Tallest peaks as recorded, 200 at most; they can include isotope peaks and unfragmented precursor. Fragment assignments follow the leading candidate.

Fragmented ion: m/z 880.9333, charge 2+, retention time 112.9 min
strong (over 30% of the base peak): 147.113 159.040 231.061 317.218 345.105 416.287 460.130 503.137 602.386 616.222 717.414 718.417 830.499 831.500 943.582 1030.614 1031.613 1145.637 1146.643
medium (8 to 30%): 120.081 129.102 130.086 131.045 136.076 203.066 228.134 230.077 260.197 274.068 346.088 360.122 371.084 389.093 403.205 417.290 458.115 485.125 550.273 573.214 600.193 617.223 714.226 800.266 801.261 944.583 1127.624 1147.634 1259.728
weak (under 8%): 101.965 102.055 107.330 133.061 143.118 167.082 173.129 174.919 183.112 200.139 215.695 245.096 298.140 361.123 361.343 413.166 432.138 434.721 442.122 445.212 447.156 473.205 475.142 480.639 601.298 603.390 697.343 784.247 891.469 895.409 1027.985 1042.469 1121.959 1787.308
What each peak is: 147.113: y1, 260.197: y2, 317.218: y3, 416.287: y4, 602.386: y6, 717.414: y7, 830.499: y8, 943.582: y9, 1030.614: y10, 1145.637: y11, 159.040: b1, 274.068: b2, 389.093: b3, 503.137: b4, 616.222: b5, 129.102: y1-H2O, 130.086: y1-NH3, 1127.624: y11-H2O, 371.084: b3-H2O, 485.125: b4-H2O, 714.226: b6-NH3, 800.266: b7-H2O, 131.045: a1, 475.142: a4, 200.139: internal NL-CO, 203.066: internal DS, 228.134: internal NL, 230.077: internal DN, 231.061: internal DD, 345.105: internal DDN, 417.290: y4+i, 603.390: y6+i, 617.223: b5+i, 718.417: y7+i, 831.500: y8+i, 944.583: y9+i, 1031.613: y10+i, 1146.643: y11+i
Peptide call: [Carbamyl]-DDDNLDSLLDSVVGLK (0.99)
Molecular formula: C73H121N19O31; Calculated mass: 1759.8476 Da; Error: +2.5 ppm; Explained intensity: 75%; Backbone bonds with an ion: 14 of 15; Source protein: Protein virilizer homolog (VIRMA, Q69YN4); Species: Homo sapiens; Precursor neutral mass: 1759.852 Da; Residues whose order the peaks leave open: S11-V12

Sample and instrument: Sample organism: Homo sapiens. Metastatic castration resistant prostate cancer tissues obtained at rapid autopsy were profiled by phosphoproteomics and integrated with mutational and transcriptomic data to infer activated kinases and signaling networks per patient. Patient pathway profiles were compared with prostate cancer cell lines such as 22Rv1. Recorded for this sample: method: Q Exactive. Proteins were subjected to digestion with trypsin. Peptides were fragmented with HCD.